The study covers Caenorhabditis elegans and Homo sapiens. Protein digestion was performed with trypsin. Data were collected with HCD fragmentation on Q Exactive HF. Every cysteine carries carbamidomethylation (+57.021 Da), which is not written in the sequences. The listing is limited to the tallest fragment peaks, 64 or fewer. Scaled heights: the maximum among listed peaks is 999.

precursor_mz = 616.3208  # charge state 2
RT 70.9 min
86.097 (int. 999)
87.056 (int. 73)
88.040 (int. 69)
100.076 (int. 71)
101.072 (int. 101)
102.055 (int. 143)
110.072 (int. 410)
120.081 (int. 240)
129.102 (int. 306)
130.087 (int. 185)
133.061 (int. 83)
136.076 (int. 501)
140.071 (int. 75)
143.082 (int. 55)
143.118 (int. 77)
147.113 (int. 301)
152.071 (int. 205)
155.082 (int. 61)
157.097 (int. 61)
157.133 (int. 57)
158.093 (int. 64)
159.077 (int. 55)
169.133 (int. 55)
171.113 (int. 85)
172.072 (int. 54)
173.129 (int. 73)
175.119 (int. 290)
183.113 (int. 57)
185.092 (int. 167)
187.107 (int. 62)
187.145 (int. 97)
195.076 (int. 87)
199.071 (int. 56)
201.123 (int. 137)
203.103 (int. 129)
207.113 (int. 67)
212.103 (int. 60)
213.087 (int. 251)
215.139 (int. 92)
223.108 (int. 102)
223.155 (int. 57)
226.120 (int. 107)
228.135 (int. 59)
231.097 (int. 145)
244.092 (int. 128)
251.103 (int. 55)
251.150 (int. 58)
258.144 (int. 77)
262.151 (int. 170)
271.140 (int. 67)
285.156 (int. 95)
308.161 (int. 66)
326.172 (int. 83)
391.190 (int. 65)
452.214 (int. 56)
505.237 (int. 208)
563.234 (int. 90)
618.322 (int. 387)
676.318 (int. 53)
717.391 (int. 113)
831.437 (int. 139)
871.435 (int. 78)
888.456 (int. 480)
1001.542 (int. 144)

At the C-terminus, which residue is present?
R, arginine.

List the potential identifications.
ETIGNVINESR
Estimated probability: 0.99

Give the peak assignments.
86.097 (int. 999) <immonium L/I>
87.056 (int. 73) <immonium N>
88.040 (int. 69) <?>
100.076 (int. 71) <?>
101.072 (int. 101) <?>
102.055 (int. 143) <a(1)>
110.072 (int. 410) <?>
120.081 (int. 240) <?>
129.102 (int. 306) <?>
130.087 (int. 185) <?>
133.061 (int. 83) <?>
136.076 (int. 501) <?>
140.071 (int. 75) <?>
143.082 (int. 55) <?>
143.118 (int. 77) <internal IG-CO>
147.113 (int. 301) <?>
152.071 (int. 205) <?>
155.082 (int. 61) <?>
157.097 (int. 61) <?>
157.133 (int. 57) <?>
158.093 (int. 64) <y(1)-NH3>
159.077 (int. 55) <?>
169.133 (int. 55) <?>
171.113 (int. 85) <internal IG>
172.072 (int. 54) <internal GN>
173.129 (int. 73) <?>
175.119 (int. 290) <y(1)>
183.113 (int. 57) <?>
185.092 (int. 167) <?>
187.107 (int. 62) <?>
187.145 (int. 97) <internal TI-CO>
195.076 (int. 87) <?>
199.071 (int. 56) <?>
201.123 (int. 137) <?>
203.103 (int. 129) <a(2)>
207.113 (int. 67) <?>
212.103 (int. 60) <?>
213.087 (int. 251) <b(2)-H2O>
215.139 (int. 92) <internal TI>
223.108 (int. 102) <?>
223.155 (int. 57) <?>
226.120 (int. 107) <?>
228.135 (int. 59) <internal IN>
231.097 (int. 145) <b(2)>
244.092 (int. 128) <internal NE>
251.103 (int. 55) <?>
251.150 (int. 58) <?>
258.144 (int. 77) <?>
262.151 (int. 170) <y(2)>
271.140 (int. 67) <internal GNV>
285.156 (int. 95) <internal IGN>
308.161 (int. 66) <?>
326.172 (int. 83) <b(3)-H2O>
391.190 (int. 65) <y(3)>
452.214 (int. 56) <?>
505.237 (int. 208) <y(4)>
563.234 (int. 90) <?>
618.322 (int. 387) <y(5)>
676.318 (int. 53) <?>
717.391 (int. 113) <y(6)>
831.437 (int. 139) <y(7)>
871.435 (int. 78) <y(8)-NH3>
888.456 (int. 480) <y(8)>
1001.542 (int. 144) <y(9)>